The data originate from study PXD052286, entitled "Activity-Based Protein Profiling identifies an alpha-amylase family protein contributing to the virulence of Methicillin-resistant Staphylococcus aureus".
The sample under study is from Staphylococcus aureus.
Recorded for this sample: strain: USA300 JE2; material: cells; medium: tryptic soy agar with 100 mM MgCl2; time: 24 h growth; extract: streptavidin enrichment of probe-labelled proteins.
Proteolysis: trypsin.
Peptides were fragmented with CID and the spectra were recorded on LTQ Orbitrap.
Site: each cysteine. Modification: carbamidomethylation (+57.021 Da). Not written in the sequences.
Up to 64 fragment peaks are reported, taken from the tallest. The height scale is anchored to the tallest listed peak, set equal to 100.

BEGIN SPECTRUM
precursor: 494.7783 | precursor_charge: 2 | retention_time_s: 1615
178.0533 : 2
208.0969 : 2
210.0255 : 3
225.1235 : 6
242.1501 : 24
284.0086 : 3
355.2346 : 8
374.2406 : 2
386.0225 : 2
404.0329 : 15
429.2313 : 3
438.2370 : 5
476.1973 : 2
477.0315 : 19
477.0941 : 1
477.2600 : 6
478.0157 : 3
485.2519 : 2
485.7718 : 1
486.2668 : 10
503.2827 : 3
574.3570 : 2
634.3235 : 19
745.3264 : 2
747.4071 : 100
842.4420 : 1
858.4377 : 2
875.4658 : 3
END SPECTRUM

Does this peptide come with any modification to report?
No.

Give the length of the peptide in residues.
Its length is 8 residues.

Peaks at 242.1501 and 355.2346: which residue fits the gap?
They sit 113.0845 apart, and that matches leucine or isoleucine (L/I) (residue mass 113.0841).

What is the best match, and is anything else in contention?
IQLMENIK [very high, 99%]

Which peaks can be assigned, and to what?
374.24 y3; 503.28 y4; 634.32 y5; 747.41 y6; 875.47 y7; 438.24 y7++; 242.15 b2; 355.23 b3; 842.44 b7; 858.44 y7-NH3; 429.23 y7-H2O++; 225.12 b2-NH3; 485.77 p-H2O++

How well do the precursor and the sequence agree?
By calculation the m/z is 494.7784, which means an error of -0.3 ppm.